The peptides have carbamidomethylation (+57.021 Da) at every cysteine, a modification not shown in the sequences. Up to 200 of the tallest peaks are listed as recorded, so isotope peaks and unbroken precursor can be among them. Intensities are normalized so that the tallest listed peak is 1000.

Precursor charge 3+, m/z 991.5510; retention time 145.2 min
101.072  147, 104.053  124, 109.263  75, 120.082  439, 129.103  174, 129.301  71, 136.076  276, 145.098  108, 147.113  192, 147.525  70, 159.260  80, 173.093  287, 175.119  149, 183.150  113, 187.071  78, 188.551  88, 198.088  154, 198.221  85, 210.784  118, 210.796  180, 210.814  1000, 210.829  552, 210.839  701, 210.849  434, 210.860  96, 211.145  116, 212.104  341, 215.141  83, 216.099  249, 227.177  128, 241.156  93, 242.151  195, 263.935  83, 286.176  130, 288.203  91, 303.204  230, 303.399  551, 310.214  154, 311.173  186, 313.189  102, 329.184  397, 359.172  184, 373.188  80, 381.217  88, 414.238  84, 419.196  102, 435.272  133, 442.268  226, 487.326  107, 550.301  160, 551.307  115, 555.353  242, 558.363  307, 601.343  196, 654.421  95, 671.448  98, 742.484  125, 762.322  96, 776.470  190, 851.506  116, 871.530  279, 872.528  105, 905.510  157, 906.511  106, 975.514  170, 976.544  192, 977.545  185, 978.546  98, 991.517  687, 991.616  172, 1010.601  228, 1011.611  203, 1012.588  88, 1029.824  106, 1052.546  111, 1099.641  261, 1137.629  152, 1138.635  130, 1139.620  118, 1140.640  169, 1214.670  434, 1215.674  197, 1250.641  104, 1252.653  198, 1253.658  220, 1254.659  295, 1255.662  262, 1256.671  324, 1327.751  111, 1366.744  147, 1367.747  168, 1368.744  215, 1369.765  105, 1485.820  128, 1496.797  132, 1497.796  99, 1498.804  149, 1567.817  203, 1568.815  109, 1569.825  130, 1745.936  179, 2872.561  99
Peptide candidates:
1) NTILLVGSAPNFPYGTIDDIEAIAALGVK (90%)
Molecular formula: C136H218N32O42
Theoretical neutral mass: 2971.5906 Da
Mass error: +13.6 ppm
Cleavages seen: 18 of 28
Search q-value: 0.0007
Protein match: Sphingosine-1-phosphate lyase (Sply, Q9V7Y2)
Location: 269-297
Organism: Drosophila melanogaster
Measured neutral mass: 2971.631 Da
Fragment annotation: F immonium at 120.08, y(1)-H2O at 129.10, Y immonium at 136.08, y(1) at 147.11, b(2)-H2O at 198.09, b(2) at 216.10, internal ALG at 242.15, y(3)-NH3 at 286.18, y(3) at 303.20, b(3)-H2O at 311.17, internal AALG at 313.19, b(3) at 329.18, internal PNF at 359.17, internal PYGT at 419.20, b(4) at 442.27, y(5) at 487.33, b(5) at 555.35, y(6) at 558.36, b(6) at 654.42, y(7) at 671.45, y(8) at 742.48, b(9)-H2O at 851.51, y(9) at 871.53, y(9) isotope at 872.53, y(20)^2 at 1052.55, y(11) at 1099.64, y(12) at 1214.67, y(12) isotope at 1215.67, y(13) at 1327.75, y(15) at 1485.82, y(17) at 1745.94

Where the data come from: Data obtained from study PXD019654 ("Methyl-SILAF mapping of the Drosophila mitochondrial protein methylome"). The sample material stems from Drosophila melanogaster. Digestion: trypsin. MS/MS fragmentation: HCD.